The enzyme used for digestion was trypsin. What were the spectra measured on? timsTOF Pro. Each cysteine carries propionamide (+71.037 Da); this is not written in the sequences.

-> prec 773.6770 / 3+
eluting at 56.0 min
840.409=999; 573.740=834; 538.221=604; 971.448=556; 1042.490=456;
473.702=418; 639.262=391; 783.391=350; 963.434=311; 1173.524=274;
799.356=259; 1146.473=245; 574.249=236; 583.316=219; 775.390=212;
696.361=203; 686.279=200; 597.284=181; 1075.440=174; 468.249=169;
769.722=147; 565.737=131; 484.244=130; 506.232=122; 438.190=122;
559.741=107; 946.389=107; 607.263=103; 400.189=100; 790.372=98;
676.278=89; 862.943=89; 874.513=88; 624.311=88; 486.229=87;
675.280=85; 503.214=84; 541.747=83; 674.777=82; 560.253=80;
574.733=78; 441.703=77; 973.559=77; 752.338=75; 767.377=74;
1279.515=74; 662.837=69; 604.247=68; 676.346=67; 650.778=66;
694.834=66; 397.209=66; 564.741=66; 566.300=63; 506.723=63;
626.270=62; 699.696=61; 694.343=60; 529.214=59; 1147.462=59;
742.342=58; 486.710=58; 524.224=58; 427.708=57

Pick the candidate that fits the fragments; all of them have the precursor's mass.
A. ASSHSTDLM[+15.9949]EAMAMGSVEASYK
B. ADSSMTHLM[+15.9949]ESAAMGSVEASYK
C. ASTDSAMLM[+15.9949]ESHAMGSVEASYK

Answer: A (ASSHSTDLM[+15.9949]EAMAMGSVEASYK).

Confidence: confident, 99%
Ion assignments: 397.21: y3; 400.19: b8++; 468.25: y4; 473.70: b9++; 486.23: y9++; 529.21: b10-H2O++; 538.22: b10++; 564.74: b11-H2O++; 573.74: b11++; 597.28: y5; 639.26: b12++; 674.78: b13++; 675.28: b13++ 13C; 686.28: b7; 696.36: y6; 752.34: parent-CH4SO+++; 783.39: y7; 799.36: b8; 840.41: y8; 946.39: b9; 971.45: y9; 1042.49: y10; 1075.44: b10; 1146.47: b11; 1173.52: y11